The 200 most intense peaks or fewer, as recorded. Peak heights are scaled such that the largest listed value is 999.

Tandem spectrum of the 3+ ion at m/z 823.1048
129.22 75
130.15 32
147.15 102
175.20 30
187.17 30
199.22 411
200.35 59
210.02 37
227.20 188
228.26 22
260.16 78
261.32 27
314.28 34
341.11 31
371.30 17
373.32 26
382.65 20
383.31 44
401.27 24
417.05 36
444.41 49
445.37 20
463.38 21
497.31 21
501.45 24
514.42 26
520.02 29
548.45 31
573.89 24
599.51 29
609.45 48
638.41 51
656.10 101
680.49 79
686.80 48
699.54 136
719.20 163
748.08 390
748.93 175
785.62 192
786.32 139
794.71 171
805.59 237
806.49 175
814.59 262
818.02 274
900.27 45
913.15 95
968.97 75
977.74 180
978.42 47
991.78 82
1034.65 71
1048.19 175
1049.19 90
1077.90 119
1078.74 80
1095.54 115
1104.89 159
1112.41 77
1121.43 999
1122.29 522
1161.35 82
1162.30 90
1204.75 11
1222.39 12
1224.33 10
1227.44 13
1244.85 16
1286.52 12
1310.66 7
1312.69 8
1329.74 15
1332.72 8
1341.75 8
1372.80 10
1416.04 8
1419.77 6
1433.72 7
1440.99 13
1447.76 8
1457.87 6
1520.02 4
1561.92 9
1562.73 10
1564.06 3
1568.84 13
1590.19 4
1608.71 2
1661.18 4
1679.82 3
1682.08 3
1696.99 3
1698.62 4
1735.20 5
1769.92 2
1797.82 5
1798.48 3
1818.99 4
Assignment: IISSIEQKEESKGNEDHVAIIK 0.99
Molecular formula: C106H179N29O38
Theoretical neutral mass: 2466.2966 Da
Precursor error: -1.6 ppm
Backbone bonds with an ion: 14 of 21
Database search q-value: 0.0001
Order taken from the database: Q7-K8, S11-K12, N14-D16, H17-V18
Annotation:
m/z 129.22: y1-H2O
m/z 147.15: y1
m/z 187.17: y3++
m/z 199.22: a2
m/z 227.20: b2
m/z 260.16: y2
m/z 314.28: b3
m/z 373.32: y3
m/z 383.31: b4-H2O
m/z 401.27: b4
m/z 444.41: y4
m/z 445.37: y4 isotope
m/z 514.42: b5
m/z 520.02: y9++
m/z 548.45: y10++
m/z 656.10: y12++
m/z 680.49: y6
m/z 686.80: b12++
m/z 719.20: y19+++
m/z 748.08: y20+++
m/z 913.15: y16++
m/z 977.74: y17++
m/z 1048.19: b19++
m/z 1077.90: y19++
m/z 1095.54: y10
m/z 1104.89: b20++
m/z 1121.43: y20++
m/z 1161.35: b21++
m/z 1372.80: b12
m/z 1568.84: y14

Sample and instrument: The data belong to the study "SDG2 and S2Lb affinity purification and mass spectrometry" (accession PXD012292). The analysed material came from Arabidopsis thaliana. Anti-GFP or anti-MYC trap immunoprecipitation from 10-day-old seedlings in modified RIPA buffer; single SDS-PAGE gel slice, in-gel trypsin/LysC digestion; nanoLC C18 100-min gradient on Orbitrap Fusion, HCD MS/MS in ion trap. The sample: material: seedlings; time: 10 days old. Digestion protease: trypsin. Spectra from Orbitrap Fusion. Low-resolution MS/MS; allow 0.5 m/z on fragment masses.